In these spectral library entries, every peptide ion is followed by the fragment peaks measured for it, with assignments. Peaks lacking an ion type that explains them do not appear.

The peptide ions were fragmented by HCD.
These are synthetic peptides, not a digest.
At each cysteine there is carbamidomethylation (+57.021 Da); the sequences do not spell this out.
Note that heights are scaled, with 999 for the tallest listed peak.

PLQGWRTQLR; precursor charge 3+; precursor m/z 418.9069
175.119|52 "y1"
183.149|257 "a2"
211.144|87 "b2"
339.203|26 "b3"
413.232|37 "precursor-NH3(3+)"
430.249|20 "y6(2+)"
458.759|240 "y7(2+)"
513.783|48 "y8-H2O(2+)"
514.277|110 "y8-NH3(2+)"
517.308|18 "y4"
522.788|999 "y8(2+)"
579.330|778 "y9(2+)"
Certainty: confident, 99%